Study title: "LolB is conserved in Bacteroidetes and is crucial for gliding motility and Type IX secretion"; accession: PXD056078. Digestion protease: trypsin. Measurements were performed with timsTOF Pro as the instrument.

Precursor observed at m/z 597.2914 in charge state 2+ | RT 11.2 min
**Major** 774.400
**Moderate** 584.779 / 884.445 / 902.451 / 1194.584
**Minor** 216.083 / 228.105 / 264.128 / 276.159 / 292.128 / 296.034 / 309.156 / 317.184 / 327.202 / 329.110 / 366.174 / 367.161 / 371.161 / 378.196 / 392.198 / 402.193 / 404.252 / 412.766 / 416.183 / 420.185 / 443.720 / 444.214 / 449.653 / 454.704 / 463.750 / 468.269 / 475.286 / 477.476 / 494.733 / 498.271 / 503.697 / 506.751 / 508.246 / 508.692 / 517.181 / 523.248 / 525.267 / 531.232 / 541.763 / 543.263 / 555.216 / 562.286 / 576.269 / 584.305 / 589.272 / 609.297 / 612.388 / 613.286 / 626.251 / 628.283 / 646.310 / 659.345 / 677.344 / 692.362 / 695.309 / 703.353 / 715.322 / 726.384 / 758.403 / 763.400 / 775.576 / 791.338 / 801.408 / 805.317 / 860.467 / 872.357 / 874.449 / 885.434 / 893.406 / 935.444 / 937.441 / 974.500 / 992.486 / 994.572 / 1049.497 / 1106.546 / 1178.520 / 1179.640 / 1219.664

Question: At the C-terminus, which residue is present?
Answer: Lysine (K).

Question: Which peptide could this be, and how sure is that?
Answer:
#1 SGFQPSDAKEK, 99%

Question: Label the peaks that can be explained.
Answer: 276.159 y(2), 292.128 b(3), 404.252 y(3), 420.185 b(4), 475.286 y(4), 525.267 y(9)++, 659.345 y(6)-H2O, 677.344 y(6), 774.400 y(7), 884.445 y(8)-H2O, 885.434 y(8)-NH3, 902.451 y(8), 1106.546 y(10)

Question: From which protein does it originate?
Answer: Iron complex outermembrane recepter protein (SAMN05444388_101451, A0A1M5GK54), residues 542 to 552; number of other genes with the same peptide: 1.

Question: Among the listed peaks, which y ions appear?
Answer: y2, y3, y4, y6, y7, y8, y9 and y10.

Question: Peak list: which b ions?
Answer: b3 and b4.